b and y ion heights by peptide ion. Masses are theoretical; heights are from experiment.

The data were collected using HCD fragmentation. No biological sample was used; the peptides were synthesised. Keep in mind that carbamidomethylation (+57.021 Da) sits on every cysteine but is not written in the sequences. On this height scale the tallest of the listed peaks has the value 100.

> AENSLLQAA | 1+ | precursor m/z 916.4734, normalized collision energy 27
201.087, 12 b2 | 289.151, 24 y3 | 315.130, 24 b3
402.162, 47 b4 | 402.235, 29 y4 | 515.246, 100 b5
515.319, 5 y5 | 602.351, 3 y6 | 628.330, 80 b6
716.394, 6 y7 | 756.389, 42 b7 | 827.426, 58 b8

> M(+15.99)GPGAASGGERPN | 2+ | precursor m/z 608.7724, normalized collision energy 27
205.064, 12 b2 | 230.114, 25 y2 | 359.138, 10 b4
386.215, 5 y3 | 430.175, 29 b5 | 501.213, 12 b6
506.744, 100 y11++ | 535.255, 8 y12++ | 572.279, 6 y5
629.300, 23 y6 | 716.332, 49 y7 | 787.369, 67 y8
858.406, 14 y9 | 915.428, 8 y10 | 987.431, 14 b11
1012.481, 9 y11 | 1069.502, 5 y12

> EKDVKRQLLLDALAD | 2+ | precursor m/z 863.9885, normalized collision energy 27
205.082, 4 y2 | 258.145, 1 b2 | 318.166, 3 y3
373.172, 4 b3 | 389.203, 2 y4 | 472.240, 2 b4
504.230, 2 y5 | 555.835, 4 b9++ | 612.377, 12 b10++
617.314, 3 y6 | 669.891, 28 b11++ | 677.906, 2 y12++
705.409, 62 b12++ | 730.398, 2 y7 | 735.420, 3 y13++
761.951, 100 b13++ | 797.470, 81 b14++ | 799.467, 3 y14++
997.579, 6 b8 | 1110.663, 7 b9 | 1127.642, 3 y10
1223.747, 7 b10 | 1255.737, 2 y11 | 1338.774, 5 b11
1409.811, 4 b12 | 1469.832, 2 y13

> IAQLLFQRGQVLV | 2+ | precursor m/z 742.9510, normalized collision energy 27
118.086, 2 y1 | 185.128, 12 b2 | 231.170, 40 y2
313.187, 82 b3 | 330.239, 7 y3 | 426.271, 50 b4
458.297, 1 y4 | 485.795, 3 b8++ | 514.306, 5 b9++
515.319, 1 y5 | 539.355, 31 b5 | 578.335, 100 b10++
627.870, 80 b11++ | 650.890, 7 y11++ | 671.420, 16 y6
684.411, 10 b12++ | 686.424, 8 b6 | 799.478, 26 y7
814.482, 4 b7 | 946.547, 85 y8 | 970.583, 15 b8
1027.605, 7 b9 | 1059.631, 57 y9 | 1155.663, 37 b10
1172.715, 30 y10 | 1254.732, 45 b11 | 1300.774, 6 y11
1367.816, 2 b12 | 1371.811, 3 y12

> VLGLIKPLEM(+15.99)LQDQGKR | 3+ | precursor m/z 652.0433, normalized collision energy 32
175.119, 23 y1 | 213.160, 66 b2 | 244.651, 4 y4++
270.181, 52 b3 | 302.164, 2 y5++ | 303.214, 2 y2
360.235, 11 y3 | 366.193, 4 y6++ | 383.265, 17 b4
422.735, 6 y7++ | 488.294, 47 y4 | 496.253, 7 y8++
496.349, 5 b5 | 555.833, 1 b10++ | 560.774, 5 y9++
603.321, 35 y5 | 617.316, 4 y10++ | 665.843, 66 y11++
729.890, 53 y12++ | 731.379, 35 y6 | 786.432, 27 y13++
842.974, 5 y14++ | 844.464, 18 y7 | 871.485, 100 y15++
928.027, 18 y16++ | 963.624, 3 b9 | 991.499, 8 y8
1110.659, 2 b10 | 1120.542, 5 y9 | 1233.626, 4 y10
1330.678, 53 y11 | 1458.773, 4 y12

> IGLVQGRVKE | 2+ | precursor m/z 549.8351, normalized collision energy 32
148.060, 7 y1 | 171.113, 18 b2 | 276.155, 6 y2
284.197, 49 b3 | 358.706, 4 y6++ | 375.224, 3 y3
383.265, 4 b4 | 408.240, 19 y7++ | 464.782, 17 y8++
476.309, 10 b9++ | 493.293, 35 y9++ | 588.346, 44 y5
716.405, 100 y6 | 724.446, 6 b7 | 815.473, 65 y7
823.515, 7 b8 | 928.557, 12 y8 | 951.610, 4 b9
985.579, 38 y9

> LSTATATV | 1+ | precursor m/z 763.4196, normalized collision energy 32
201.123, 48 b2 | 219.134, 83 y2 | 290.171, 10 y3
302.171, 33 b3 | 373.208, 100 b4 | 391.219, 26 y4
474.256, 46 b5 | 545.293, 81 b6 | 646.341, 28 b7

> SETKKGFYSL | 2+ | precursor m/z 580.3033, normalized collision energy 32
132.102, 40 y1 | 217.082, 100 b2 | 219.134, 94 y2
318.130, 10 b3 | 382.197, 8 y3 | 421.742, 2 y7++
446.225, 2 b4 | 471.240, 8 b8++ | 472.266, 36 y8++
514.756, 20 b9++ | 536.787, 6 y9++ | 574.320, 9 b5
631.341, 8 b6 | 714.382, 24 y6 | 778.409, 20 b7
842.477, 19 y7 | 941.473, 26 b8 | 943.525, 39 y8
1028.505, 7 b9

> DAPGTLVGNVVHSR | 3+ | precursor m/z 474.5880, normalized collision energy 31
175.119, 8 y1 | 187.071, 23 b2 | 200.109, 15 y3++
249.643, 14 y4++ | 262.151, 21 y2 | 299.177, 8 y5++
356.198, 8 y6++ | 384.709, 27 y7++ | 399.210, 88 y3
434.243, 44 y8++ | 490.785, 23 y9++ | 498.278, 83 y4
541.309, 18 y10++ | 569.820, 42 y11++ | 597.347, 18 y5
618.346, 58 y12++ | 711.390, 15 y6 | 768.411, 100 y7
867.480, 45 y8 | 980.564, 11 y9 | 1081.611, 3 y10
1138.633, 5 y11

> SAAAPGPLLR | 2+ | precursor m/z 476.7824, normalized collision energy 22
159.076, 10 b2 | 230.114, 42 b3 | 301.151, 37 b4
326.711, 30 y6++ | 362.229, 9 y7++ | 397.748, 2 y8++
498.340, 1 y4 | 555.361, 3 y5 | 652.414, 100 y6
723.451, 7 y7 | 794.488, 10 y8

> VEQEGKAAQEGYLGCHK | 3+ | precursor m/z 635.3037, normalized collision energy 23
229.118, 57 b2 | 501.224, 29 y4 | 614.308, 14 y5
709.846, 29 y13++ | 774.367, 29 y14++ | 834.393, 14 y7
838.396, 100 y15++

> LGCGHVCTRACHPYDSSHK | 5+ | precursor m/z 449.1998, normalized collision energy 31
147.113, 37 y1 | 171.113, 10 b2 | 229.622, 1 y4++
284.172, 17 y2 | 331.143, 2 b3 | 371.204, 9 y3
417.193, 100 y7++ | 443.189, 7 b8++ | 458.236, 28 y4
485.723, 3 y8++ | 521.240, 1 b9++ | 525.224, 5 b5
540.233, 20 y13+++ | 556.758, 1 b10++ | 557.243, 3 b14+++
565.738, 1 y9++ | 573.263, 73 y5 | 595.585, 6 b15+++
618.942, 12 y15+++ | 624.292, 4 b6 | 636.773, 11 b11++
637.949, 24 y16+++ | 691.293, 4 y17+++ | 699.293, 2 b18+++
736.326, 58 y6 | 809.846, 8 y13++ | 833.379, 26 y7
859.380, 14 y14++ | 885.371, 14 b8 | 892.874, 4 b15++